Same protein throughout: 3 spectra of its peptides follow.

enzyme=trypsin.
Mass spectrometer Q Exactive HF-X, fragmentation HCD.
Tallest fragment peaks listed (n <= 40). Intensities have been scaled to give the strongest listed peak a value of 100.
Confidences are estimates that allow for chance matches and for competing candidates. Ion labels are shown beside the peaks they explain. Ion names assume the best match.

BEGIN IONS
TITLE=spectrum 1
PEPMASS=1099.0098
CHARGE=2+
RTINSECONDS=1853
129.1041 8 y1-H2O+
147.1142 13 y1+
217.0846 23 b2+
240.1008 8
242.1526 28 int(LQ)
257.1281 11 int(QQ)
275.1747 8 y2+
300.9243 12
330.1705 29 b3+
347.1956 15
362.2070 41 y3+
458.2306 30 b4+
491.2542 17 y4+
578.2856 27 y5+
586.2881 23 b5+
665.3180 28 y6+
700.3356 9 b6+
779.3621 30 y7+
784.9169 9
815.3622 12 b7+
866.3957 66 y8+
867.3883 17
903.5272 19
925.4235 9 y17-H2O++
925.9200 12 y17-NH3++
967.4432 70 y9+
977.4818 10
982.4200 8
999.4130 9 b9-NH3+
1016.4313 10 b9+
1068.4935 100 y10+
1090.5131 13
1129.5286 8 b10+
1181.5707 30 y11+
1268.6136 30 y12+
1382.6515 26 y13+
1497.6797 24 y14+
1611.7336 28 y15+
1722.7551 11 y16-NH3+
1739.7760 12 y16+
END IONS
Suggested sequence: TDLQQNDNSLTTSNSSESQK
Estimated probability: 99%

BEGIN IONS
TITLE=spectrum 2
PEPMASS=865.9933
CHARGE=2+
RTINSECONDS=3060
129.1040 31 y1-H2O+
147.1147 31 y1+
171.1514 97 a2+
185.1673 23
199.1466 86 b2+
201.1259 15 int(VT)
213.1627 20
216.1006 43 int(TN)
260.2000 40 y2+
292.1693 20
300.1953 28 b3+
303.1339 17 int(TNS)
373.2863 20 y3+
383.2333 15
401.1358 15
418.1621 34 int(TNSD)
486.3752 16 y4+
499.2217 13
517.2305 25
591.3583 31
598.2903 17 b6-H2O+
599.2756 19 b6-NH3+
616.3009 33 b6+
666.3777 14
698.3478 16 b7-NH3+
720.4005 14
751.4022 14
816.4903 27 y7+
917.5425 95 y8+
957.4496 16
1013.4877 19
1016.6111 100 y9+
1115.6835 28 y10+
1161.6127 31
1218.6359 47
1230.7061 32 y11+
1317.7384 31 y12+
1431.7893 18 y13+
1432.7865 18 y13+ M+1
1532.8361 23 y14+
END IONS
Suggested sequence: VVTNSDVVTNSELILK
Estimated probability: 99%

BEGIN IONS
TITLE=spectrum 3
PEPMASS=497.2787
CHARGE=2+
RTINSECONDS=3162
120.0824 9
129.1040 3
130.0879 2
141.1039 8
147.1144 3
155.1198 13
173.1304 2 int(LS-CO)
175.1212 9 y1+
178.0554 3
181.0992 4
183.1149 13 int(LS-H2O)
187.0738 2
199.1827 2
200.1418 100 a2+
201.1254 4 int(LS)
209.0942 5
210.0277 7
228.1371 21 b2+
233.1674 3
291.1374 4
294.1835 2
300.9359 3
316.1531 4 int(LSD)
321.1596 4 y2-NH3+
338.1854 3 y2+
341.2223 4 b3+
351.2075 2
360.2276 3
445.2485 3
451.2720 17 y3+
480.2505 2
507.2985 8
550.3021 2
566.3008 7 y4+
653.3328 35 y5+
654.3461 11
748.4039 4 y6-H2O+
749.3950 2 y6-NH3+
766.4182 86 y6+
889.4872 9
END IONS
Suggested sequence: NILSDLYR
Estimated probability: 99%

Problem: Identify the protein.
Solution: Adaptor protein MecA (KII88_07235, A0AB35G0Q8, Leuconostoc gelidum).

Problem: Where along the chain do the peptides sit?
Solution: TDLQQNDNSLTTSNSSESQK (111-130), VVTNSDVVTNSELILK (131-146), NILSDLYR (164-171).

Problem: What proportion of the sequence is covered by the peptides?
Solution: 19% (44 of 234 residues).